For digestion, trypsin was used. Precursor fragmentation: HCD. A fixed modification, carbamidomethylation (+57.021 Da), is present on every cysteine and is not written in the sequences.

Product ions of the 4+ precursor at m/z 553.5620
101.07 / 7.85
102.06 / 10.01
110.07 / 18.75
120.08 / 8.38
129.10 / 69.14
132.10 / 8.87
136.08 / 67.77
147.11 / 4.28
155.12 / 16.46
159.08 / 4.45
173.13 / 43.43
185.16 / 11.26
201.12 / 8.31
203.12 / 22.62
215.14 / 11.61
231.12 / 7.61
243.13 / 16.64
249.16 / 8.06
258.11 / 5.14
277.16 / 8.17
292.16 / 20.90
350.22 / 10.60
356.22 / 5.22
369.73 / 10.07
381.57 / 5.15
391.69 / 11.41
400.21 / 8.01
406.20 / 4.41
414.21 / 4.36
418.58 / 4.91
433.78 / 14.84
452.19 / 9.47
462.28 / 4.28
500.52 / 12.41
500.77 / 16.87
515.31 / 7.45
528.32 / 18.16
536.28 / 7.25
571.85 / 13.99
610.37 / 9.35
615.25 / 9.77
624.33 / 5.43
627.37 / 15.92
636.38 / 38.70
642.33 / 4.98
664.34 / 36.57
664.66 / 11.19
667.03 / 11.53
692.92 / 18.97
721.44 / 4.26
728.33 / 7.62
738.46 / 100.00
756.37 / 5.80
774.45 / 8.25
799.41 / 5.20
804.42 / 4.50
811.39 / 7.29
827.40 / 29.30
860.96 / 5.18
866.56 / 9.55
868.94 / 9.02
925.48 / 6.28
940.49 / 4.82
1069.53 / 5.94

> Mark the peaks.
147.11 [y1], 528.32 [y5], 738.46 [y7], 369.73 [y7++], 866.56 [y8], 433.78 [y8++], 515.31 [y9++], 571.85 [y10++], 381.57 [y10+++], 636.38 [y11++], 692.92 [y12++], 462.28 [y12+++], 774.45 [y13++], 667.03 [y17+++], 500.52 [y17++++], 350.22 [b3], 536.28 [b5], 664.34 [b6], 827.40 [b7], 414.21 [b7++], 940.49 [b8], 1069.53 [b9], 129.10 [y1-H2O], 627.37 [y11-H2O++], 185.16 [a2], 799.41 [a7], 215.14 [int. LE-CO], 243.13 [int. LE], 258.11 [int. EQ], 292.16 [int. YK], 356.22 [int. LEL], 406.20 [int. YLE], 452.19 [int. HGEQ], 101.07 [immonium Q], 102.06 [immonium E], 110.07 [immonium H], 136.08 [immonium Y], 500.77 [y17++++ 13C]

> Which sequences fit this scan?
- VLHGEQYLELYKPLPRAGK, probability 99%